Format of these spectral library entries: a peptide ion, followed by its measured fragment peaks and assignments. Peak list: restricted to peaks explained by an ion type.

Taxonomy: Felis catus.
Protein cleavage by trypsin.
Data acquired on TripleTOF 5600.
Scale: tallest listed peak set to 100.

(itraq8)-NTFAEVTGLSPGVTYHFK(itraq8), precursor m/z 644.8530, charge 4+
110.072 70 imm(H)
136.075 13 imm(Y)
155.081 39 internal PG
157.098 12 internal GV
183.114 15 internal VT-H2O
201.087 21 internal AE
201.124 20 internal VT
240.135 13 internal VTG-H2O
242.113 20 internal SPG
258.143 22 internal VTG
285.135 17 internal HF
305.213 28 tag ion
355.197 14 internal GLSP
368.225 22 y3++
419.254 85 b1
451.316 41 y1
492.308 17 a2
502.294 49 b2-H2O
520.300 97 b2
598.385 76 y2
639.381 21 a3
649.359 21 b3-H2O
710.416 14 a4
735.441 37 y3
738.411 69 b4
839.453 26 a5
867.447 100 b5
898.512 22 y4
999.548 17 y5
1124.580 13 b8
1252.697 41 y8
Assignment confidence: 99%

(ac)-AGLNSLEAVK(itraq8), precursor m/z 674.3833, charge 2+
256.166 29 a3
284.160 51 b3
372.187 8 internal GLNS
444.209 7 internal NSLE
451.313 100 y1
467.226 46 b5-H2O
485.239 38 b5
550.385 48 y2
580.300 10 b6-H2O
621.422 47 y3
727.365 7 b7
732.449 8 y4-H2O
750.465 89 y4
863.545 16 y5
950.577 9 y6
1064.644 11 y7
Assignment confidence: 99%

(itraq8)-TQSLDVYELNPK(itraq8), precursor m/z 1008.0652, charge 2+
305.213 11 tag ion
406.262 20 b1
451.314 19 y1
534.310 18 b2
548.370 100 y2
621.348 18 b3
662.414 18 y3
716.422 7 b4-H2O
734.424 11 b4
775.490 10 y4
849.471 45 b5
904.529 7 y5
948.520 27 b6
999.060 15 precursor-H2O++
1067.616 10 y6
1111.602 15 b7
1166.652 8 y7
1240.651 10 b8
1353.738 17 b9
1467.753 8 b10
1481.821 9 y10
Assignment confidence: 99%